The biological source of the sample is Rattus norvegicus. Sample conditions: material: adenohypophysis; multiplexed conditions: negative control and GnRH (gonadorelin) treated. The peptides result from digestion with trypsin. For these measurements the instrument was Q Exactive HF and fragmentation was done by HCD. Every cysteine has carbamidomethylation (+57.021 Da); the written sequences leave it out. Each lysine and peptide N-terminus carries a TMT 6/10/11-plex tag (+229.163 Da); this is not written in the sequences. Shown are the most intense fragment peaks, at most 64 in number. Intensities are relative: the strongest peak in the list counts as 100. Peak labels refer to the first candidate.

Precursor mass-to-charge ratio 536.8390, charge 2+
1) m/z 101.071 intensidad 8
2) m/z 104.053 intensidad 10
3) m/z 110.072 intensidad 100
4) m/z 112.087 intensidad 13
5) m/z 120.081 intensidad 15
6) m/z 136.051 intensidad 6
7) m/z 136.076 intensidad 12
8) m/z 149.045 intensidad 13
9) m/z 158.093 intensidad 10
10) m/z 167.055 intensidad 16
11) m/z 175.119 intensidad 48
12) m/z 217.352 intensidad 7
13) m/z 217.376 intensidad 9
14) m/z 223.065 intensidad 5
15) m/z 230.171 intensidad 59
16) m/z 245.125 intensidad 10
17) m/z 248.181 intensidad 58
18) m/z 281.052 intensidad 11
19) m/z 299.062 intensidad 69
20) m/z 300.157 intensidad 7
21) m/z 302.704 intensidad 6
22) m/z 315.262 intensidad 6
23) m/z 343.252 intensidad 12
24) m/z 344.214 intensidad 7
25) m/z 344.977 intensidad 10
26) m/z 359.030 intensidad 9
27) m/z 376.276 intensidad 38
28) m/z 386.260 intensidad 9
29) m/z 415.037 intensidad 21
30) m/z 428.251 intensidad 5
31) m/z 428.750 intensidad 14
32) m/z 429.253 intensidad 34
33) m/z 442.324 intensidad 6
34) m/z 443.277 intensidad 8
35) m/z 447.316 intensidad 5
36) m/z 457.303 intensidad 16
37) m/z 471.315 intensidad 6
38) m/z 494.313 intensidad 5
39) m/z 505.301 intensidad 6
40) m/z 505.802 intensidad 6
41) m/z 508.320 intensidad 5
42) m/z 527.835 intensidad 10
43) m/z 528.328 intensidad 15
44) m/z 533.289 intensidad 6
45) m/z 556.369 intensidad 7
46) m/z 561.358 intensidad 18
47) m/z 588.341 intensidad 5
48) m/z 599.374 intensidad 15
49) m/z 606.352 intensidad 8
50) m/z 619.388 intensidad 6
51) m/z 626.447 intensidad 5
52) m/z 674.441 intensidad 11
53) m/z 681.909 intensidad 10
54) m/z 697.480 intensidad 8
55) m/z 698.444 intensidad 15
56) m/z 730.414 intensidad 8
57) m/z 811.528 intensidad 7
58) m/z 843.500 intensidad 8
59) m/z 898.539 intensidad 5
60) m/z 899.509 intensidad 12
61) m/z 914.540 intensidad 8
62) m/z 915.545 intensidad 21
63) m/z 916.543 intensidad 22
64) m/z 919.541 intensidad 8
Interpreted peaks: Imm-Q (101.071); Imm-R-17 (112.087); y1-17 (158.093); y1 (175.119); cleaved tag (230.171); y2-17 (245.125); a1 (315.262); b1 (343.252); b2 (471.315); precursor-18^2 (527.835); precursor-17^2 (528.328); b3 (599.374); b4 (698.444); y6 (730.414); b5 (811.528)
Peptide: LQQVISR - high, 98%
PTMs: only the fixed ones
Error: +2.9 ppm
Share of listed intensity explained: 25%
Backbone bonds with an ion: 6 of 6
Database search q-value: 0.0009